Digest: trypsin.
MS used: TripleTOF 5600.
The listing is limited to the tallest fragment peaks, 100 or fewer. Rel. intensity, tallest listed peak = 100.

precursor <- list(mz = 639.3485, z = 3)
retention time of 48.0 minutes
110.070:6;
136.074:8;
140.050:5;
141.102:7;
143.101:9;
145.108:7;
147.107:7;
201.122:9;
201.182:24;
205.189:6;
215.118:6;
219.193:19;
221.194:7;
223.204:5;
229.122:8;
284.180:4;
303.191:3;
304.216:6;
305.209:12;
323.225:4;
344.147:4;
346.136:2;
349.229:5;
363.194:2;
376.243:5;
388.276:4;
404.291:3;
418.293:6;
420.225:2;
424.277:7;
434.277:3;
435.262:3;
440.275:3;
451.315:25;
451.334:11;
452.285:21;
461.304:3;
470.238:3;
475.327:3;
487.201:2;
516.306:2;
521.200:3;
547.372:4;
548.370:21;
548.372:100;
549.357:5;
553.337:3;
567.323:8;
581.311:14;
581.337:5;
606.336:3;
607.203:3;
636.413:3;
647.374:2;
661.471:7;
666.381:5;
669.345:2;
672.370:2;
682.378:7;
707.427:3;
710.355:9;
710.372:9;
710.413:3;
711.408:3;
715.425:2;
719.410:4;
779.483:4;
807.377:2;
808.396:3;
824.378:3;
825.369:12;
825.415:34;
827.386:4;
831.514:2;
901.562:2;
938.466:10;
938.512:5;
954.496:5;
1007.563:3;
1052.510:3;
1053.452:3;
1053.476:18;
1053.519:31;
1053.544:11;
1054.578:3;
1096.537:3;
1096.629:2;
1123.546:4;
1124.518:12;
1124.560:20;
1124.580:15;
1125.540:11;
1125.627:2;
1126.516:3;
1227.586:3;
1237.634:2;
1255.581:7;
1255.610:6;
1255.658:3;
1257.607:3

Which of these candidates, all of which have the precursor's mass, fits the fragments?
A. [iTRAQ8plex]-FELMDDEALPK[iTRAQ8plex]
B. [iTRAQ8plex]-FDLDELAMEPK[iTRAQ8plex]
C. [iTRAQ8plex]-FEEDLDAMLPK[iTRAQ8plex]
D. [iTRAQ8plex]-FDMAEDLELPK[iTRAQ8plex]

Option: C; peptide: [iTRAQ8plex]-FEEDLDAMLPK[iTRAQ8plex]. b and y ions matched to peaks: 4 for A, 3 for B, 8 for C and 4 for D.

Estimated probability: 99%
Peak labels:
mz,ion
451.32,y1 +K[iTRAQ8plex]
548.37,y2 +P
452.29,b1 +[iTRAQ8plex]-F
710.37,b3 +EE
938.47,b5 +DL
1053.52,b6 +D
1124.56,b7 +A
1255.58,b8 +M
807.38,b4-H2O
553.34,a2
682.38,a3
1227.59,a8
344.15,int. DLD